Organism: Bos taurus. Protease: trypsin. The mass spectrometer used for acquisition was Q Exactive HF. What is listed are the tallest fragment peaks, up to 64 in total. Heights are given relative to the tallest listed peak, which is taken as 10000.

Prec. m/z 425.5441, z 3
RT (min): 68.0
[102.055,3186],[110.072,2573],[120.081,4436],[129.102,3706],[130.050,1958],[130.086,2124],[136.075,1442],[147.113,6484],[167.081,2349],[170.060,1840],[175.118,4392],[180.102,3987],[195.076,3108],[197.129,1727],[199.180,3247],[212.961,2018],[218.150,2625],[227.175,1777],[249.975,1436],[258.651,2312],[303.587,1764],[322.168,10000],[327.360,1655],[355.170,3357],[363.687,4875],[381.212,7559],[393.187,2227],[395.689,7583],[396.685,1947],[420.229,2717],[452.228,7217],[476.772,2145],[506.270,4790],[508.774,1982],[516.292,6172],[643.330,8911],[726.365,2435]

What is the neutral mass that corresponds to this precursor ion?
The expression (m/z − 1.00728) × 3 evaluates to 1273.610 Da.

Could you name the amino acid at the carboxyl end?
That is arginine (R).

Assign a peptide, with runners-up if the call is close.
EELLM[Oxidation]HLW[Dioxidation]R
Est. probability: 0.90

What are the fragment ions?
{"322.168": "y4++", "643.330": "y4", "395.689": "y5++", "452.228": "y6++", "363.687": "y5-CH4SO++", "506.270": "y3", "175.118": "y1", "102.055": "a1", "420.229": "y6-CH4SO++", "110.072": "imm. H", "726.365": "y5-CH4SO", "393.187": "y2", "476.772": "y7-CH4SO++", "508.774": "y7++"}

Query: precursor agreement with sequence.
m/z (calc) = 425.5448; error = -1.6 ppm.

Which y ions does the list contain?
y1, y2, y3, y4, y5, y6 and y7.